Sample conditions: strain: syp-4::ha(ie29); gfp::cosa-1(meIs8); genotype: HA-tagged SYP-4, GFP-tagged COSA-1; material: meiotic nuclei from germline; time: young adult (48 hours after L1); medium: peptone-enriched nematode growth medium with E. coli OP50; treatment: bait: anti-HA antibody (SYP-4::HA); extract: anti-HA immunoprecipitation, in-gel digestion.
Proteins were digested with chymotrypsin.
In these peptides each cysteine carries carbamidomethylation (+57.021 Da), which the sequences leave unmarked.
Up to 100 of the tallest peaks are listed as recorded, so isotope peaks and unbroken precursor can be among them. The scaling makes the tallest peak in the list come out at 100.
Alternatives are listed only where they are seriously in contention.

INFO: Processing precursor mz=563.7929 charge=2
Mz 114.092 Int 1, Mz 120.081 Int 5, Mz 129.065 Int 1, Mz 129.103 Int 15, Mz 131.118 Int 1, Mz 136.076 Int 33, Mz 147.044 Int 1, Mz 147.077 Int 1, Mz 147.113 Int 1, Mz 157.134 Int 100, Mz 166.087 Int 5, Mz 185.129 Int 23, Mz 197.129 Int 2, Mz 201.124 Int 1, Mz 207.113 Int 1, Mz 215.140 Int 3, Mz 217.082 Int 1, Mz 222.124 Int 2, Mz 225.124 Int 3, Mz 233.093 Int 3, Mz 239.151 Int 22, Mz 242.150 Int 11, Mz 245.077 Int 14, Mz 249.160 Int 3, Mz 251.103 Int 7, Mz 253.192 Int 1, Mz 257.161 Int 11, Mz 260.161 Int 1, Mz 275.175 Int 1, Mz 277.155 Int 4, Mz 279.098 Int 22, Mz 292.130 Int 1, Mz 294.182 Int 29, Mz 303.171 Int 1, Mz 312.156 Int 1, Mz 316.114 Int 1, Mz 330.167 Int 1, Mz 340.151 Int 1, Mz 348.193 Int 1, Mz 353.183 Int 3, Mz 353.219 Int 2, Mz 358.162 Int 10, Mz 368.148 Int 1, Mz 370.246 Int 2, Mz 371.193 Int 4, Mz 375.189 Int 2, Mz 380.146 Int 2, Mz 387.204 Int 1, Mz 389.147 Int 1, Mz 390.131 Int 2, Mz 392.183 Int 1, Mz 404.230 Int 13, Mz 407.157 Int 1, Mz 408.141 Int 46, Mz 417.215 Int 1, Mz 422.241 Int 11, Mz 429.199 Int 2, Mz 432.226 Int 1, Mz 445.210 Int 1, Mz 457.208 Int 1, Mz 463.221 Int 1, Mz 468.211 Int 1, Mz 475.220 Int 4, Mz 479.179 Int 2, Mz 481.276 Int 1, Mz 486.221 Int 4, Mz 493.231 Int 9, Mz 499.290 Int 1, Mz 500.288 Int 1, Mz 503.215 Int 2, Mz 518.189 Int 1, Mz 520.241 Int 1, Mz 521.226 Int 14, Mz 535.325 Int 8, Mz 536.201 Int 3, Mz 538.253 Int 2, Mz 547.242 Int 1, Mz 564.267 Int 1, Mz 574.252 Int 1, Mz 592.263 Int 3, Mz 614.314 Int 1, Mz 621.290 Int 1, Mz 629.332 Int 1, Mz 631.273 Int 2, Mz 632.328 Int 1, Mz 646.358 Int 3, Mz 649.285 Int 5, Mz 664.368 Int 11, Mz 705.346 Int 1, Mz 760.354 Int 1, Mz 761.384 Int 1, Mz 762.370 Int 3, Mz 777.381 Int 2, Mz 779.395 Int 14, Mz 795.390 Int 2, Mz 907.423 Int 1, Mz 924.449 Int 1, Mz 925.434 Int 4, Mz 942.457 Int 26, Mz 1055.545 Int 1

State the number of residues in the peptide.
Its length is 9 residues.

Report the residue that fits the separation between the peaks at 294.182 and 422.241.
The separation is 128.059, consistent with glutamine (Q) at residue mass 128.059.

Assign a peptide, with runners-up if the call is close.
AIYDEIQKF [confident]

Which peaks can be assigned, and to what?
120.08: immonium F
136.08: immonium Y
157.13: a2
166.09: y1
185.13: b2
217.08: int(DE-CO)
242.15: int(IQ)
245.08: int(DE)
251.10: int(YD-CO)
257.16: int(QK)
277.16: y2-NH3
279.10: int(YD)
294.18: y2
340.15: int(DEI-H2O)
348.19: b3
353.18: int(EIQ-H2O)
358.16: int(DEI)
370.25: int(IQK)
371.19: int(EIQ)
390.13: int(YDE-H2O)
392.18: int(IYD)
404.23: y3-H2O
408.14: int(YDE)
422.24: y3
445.21: b4-H2O
463.22: b4
486.22: int(DEIQ)
499.29: int(EIQK)
521.23: int(IYDE)
535.33: y4
564.27: a5
574.25: b5-H2O
592.26: b5
646.36: y5-H2O
664.37: y5
705.35: b6
761.38: y6-H2O
762.37: y6-NH3
779.40: y6
924.45: y7-H2O
925.43: y7-NH3
942.46: y7
1055.55: y8

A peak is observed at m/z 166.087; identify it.
For m/z 166.087, the assignment is y1: the last residue (F), charge 1+.

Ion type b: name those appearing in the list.
b2, b3, b4, b5 and b6.